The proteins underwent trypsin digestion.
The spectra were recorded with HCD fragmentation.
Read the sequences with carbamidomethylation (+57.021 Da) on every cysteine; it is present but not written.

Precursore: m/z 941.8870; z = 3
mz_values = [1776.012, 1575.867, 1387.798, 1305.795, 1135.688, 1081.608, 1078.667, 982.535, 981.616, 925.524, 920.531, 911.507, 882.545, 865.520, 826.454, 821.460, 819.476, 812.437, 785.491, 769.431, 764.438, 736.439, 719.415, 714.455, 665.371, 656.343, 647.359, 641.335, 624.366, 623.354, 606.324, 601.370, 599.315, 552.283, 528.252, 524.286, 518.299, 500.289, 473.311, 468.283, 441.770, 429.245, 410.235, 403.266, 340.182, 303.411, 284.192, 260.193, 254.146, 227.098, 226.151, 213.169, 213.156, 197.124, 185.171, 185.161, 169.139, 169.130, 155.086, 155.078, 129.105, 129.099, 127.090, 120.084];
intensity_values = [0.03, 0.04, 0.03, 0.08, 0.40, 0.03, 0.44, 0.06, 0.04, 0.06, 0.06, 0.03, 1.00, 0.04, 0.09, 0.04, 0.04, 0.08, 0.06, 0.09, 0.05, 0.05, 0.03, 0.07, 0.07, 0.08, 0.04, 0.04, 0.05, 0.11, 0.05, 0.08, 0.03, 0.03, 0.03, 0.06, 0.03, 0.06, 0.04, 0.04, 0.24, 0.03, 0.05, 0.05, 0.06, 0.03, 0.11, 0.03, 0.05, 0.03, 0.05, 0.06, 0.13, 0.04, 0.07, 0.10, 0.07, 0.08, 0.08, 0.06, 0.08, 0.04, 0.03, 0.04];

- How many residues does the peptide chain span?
  A total of 27 residues.

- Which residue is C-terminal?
  K, lysine.

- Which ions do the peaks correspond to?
  y4 (473.311) | y5 +Q (601.370) | y6 +I (714.455) | y7 +A (785.491) | y8 +P (882.545) | y9 +V (981.616) | y10 +P (1078.667) | y11 +G (1135.688) | y13 +GI (1305.795) | y17 (1776.012) | b5 (518.299) | b6 +F (665.371) | b7 +V (764.438) | b8 +G (821.460) | b9 +V (920.531) | b13 (1387.798) | b15 +MG (1575.867) | y8-NH3 (865.520) | b5-H2O (500.289) | b6-H2O (647.359) | a7 (736.439) | KPEI internal (468.283) | PAIQN internal (524.286) | PEIMG internal (528.252) | PAIQNV internal (623.354) | PEIMGI internal (641.335) | Imm-F (120.084)

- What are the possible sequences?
  LVAFSFVGVKPEIMGIGPVPAIQNVLK 0.99

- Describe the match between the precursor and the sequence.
  m/z (calc) = 941.8784; error = +9.2 ppm.

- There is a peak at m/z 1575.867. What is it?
  The identity of the m/z 1575.867 peak is b15: the first 15 residues (LVAFSFVGVKPEIMG), charge 1+.

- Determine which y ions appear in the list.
  y4, y5, y6, y7, y8, y9, y10, y11, y13 and y17.